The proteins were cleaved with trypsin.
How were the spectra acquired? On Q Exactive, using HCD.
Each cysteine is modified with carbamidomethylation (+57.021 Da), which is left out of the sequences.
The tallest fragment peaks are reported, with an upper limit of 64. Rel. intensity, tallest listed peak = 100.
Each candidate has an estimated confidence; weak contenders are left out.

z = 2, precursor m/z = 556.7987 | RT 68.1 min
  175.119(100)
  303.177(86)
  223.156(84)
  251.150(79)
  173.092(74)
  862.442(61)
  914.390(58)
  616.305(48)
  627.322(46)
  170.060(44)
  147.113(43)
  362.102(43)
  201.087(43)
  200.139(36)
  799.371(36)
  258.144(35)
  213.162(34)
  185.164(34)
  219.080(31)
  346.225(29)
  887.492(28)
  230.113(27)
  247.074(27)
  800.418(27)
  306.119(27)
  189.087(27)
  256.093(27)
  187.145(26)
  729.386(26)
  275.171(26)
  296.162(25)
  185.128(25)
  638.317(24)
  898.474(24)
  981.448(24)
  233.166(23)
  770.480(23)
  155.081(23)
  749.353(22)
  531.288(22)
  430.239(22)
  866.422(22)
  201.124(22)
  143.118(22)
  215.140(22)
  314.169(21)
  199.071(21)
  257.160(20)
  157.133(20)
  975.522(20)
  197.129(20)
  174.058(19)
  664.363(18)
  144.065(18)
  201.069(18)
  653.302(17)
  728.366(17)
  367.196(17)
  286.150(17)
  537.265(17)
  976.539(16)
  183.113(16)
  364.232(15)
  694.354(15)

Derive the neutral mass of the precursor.
1111.583 Da, found by subtracting 1.00728 from the m/z and multiplying the difference by 2.

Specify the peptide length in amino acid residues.
9 residues long.

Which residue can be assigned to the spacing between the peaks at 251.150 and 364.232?
Spacing 113.082 -> leucine or isoleucine (L/I), residue mass 113.084.

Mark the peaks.
  175.119 y1
  303.177 y2
  531.288 y4
  749.353 y6
  862.442 y7
  975.522 y8
  251.150 b2
  364.232 b3
  286.150 y2-NH3
  346.225 b3-H2O
  223.156 a2

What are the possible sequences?
- HLLMSIDQR [high, 99%]
Probable second peptide in the scan: MDDLTFDQK, charge 2, m/z 556.75; its peaks: y1 147.113, b2 247.074, y2 275.171, b3 362.102, y4 537.265, y5 638.317, y7 866.422, y8 981.448